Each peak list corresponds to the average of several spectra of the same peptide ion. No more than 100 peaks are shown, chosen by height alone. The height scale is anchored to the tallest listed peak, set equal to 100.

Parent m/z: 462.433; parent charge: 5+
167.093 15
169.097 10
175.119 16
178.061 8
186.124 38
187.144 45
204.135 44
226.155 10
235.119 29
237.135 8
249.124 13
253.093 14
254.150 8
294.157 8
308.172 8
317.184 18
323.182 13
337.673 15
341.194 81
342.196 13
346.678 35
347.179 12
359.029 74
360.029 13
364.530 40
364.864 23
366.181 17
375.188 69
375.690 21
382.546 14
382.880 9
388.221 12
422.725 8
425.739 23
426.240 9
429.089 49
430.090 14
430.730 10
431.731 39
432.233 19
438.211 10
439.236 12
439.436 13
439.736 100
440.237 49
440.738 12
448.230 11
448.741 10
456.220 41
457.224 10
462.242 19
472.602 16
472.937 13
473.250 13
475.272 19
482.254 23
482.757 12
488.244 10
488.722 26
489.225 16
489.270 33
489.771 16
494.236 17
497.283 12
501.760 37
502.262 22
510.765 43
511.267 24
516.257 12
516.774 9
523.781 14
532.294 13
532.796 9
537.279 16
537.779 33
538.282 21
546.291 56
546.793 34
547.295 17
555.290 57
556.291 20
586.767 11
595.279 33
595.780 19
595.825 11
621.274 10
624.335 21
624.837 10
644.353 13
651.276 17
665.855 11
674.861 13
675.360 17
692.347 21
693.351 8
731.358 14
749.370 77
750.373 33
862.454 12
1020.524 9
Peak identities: y3 at 341.194 | y7 at 749.370 | y7++ at 375.188 | y5 at 555.290 | y2 at 204.135 | y10++ at 510.765 | y4 at 456.220 | y8++ at 431.731 | y2-H2O at 186.124 | y10-H2O++ at 501.760 | y6++ at 346.678 | y7 iso1 at 750.373 | b9++ at 595.279 | b7++ at 488.722 | y10++ iso1 at 511.267 | y9++ at 482.254 | y10-H2O++ iso1 at 502.262 | y7++ iso1 at 375.690 | y6 at 692.347 | y5 iso1 at 556.291 | y8++ iso1 at 432.233 | b9++ iso1 at 595.780 | y7-H2O++ at 366.181 | internal HVDH at 489.225 | y5-H2O at 537.279 | y6-H2O++ at 337.673 | internal DH at 253.093 | y7-H2O at 731.358 | a2 at 249.124 | y3-H2O at 323.182 | y9-H2O++ at 473.250 | b5-H2O at 644.353 | y3 iso1 at 342.196 | b4-H2O at 516.257 | y8 at 862.454 | y6++ iso1 at 347.179 | y9++ iso1 at 482.757 | b9-NH3++ at 586.767 | y4 iso1 at 457.224 | internal KP at 226.155 | y4-H2O at 438.211 | y10 at 1020.524 | internal HV at 237.135 | internal IGH at 308.172 | y6 iso1 at 693.351 | y8-H2O++ at 422.725 | internal GHV at 294.157
Assignment: FERTKPH[+79.9663]VNVGTIGHVDHGK
Match probability: 99%
Elemental formula: C98H155N32O31P; Bonds covered: 11 of 19

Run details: The biological source of the sample is Escherichia coli. Fragmentation by HCD.